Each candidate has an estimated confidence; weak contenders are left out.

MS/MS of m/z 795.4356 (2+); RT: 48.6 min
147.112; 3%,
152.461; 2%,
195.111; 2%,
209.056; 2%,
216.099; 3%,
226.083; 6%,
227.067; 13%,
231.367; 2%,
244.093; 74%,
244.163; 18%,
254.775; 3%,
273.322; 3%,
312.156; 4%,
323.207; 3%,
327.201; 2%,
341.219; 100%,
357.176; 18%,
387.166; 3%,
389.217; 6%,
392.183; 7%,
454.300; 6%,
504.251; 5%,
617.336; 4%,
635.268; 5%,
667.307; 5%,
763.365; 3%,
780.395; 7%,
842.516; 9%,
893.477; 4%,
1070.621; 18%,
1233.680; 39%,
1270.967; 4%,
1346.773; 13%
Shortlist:
1) DQIYDIFQLLPPK (99%)
Modifications: none
Molecular formula: C76H116N16O21
Theoretical neutral mass: 1588.8501 Da
Error: +4.1 ppm
Backbone bonds with an ion: 9 of 12
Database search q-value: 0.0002
Order not shown by the fragments: D1-Q2, F7-L9
Peak identities:
147.112	y1
195.111	internal-PP
216.099	a2
226.083	b2-H2O
227.067	b2-NH3
244.093	b2
244.163	y2
323.207	y3-H2O
341.219	y3
357.176	b3
389.217	internal-IFQ
392.183	internal-IYD
454.300	y4
617.336	y10 2+
635.268	b5
842.516	y7
1070.621	y9
1233.680	y10
1346.773	y11

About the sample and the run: The sample was taken from Arabidopsis thaliana. Proteolysis was carried out with trypsin.